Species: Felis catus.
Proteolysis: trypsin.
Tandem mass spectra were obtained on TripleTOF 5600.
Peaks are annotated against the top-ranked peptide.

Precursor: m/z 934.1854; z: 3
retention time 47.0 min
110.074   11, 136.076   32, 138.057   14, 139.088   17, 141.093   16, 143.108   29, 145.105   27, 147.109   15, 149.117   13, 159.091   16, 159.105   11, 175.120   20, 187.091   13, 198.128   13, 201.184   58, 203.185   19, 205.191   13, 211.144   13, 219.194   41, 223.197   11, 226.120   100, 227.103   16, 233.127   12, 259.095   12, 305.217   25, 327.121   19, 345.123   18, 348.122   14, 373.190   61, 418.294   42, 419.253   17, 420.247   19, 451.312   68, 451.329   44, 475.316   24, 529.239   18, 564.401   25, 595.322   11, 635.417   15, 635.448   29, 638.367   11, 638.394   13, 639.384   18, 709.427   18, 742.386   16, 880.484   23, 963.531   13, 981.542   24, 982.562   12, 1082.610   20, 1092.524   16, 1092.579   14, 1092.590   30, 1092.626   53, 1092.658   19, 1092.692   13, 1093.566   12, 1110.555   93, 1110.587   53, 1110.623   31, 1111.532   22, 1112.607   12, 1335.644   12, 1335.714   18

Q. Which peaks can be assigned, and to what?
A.
451.312	y(1) +K(+304.21)
564.401	y(2) +I
635.448	y(3) +A
1092.626	y(7)
418.294	b(1) +(+304.21)-L
475.316	b(2) +G
709.427	b(4) +YA
880.484	b(6) +GN
981.542	b(7) +T
1110.587	b(8) +E
963.531	b(7)-H2O
1092.579	b(8)-H2O
1093.566	b(8)-NH3
345.123	int PSC(+57.02)
136.076	Y immonium

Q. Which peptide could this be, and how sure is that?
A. (+304.21)-LGYAGNTEPQFIIPSC(+57.02)IAIK(+304.21)
Match confidence: 99%

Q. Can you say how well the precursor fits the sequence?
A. The calculated value is m/z 934.1891, and the resulting error is -4.0 ppm.